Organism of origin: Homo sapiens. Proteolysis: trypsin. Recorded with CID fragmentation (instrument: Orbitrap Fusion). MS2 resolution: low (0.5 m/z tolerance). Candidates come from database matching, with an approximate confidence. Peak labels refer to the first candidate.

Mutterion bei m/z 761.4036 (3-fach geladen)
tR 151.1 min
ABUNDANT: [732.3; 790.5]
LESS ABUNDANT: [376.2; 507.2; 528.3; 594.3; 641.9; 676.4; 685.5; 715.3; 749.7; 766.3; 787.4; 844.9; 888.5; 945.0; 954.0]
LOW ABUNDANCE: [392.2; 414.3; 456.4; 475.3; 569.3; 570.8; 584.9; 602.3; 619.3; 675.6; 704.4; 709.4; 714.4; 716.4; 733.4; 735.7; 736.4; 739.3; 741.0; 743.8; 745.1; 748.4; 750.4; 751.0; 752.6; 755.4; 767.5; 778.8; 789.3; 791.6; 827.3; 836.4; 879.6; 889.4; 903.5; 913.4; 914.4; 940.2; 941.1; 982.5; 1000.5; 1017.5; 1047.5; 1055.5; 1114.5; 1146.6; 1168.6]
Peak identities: y1 +K[+229.1629] 376.2; y2 +M 507.2; y3 +S 594.3; y4 +D 709.4; y5 +G 766.3; y6 +F 913.4; y7 +S 1000.5; y8 +N 1114.5; b4 714.4; b7 +LLD 1055.5; b7++ 528.3; b8 +L 1168.6; b8++ 584.9; b9++ +N 641.9; b10++ +S 685.5; b12++ +FG 787.4; b13++ +D 844.9; b14++ +S 888.5; b15++ +M 954.0; y5-H2O 748.4; y7-H2O 982.5; b10-H2O++ 676.4; b11-H2O++ 749.7; b15-H2O++ 945.0; y5 isotope 767.5; y6 isotope 914.4
Possible peptides:
- [+229.1629]-HEAFLLDLNSFGDSMK[+229.1629] | confident
Modified residues: a TMT 6/10/11-plex tag on the N-terminus and a TMT 6/10/11-plex tag on K16 | Molecular formula: C97[13C]8H162N22[15N]2O30S | Calculated mass: 2281.1818 Da | Error: +3.1 ppm | Explained intensity: 48% | Bonds covered: 10 of 15 | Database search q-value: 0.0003 | Protein match: Spectrin alpha chain, erythrocytic 1 (SPTA1, P02549) | Protein positions: 941-956 | Protein's organism: Homo sapiens | Observed mass: 2281.189 Da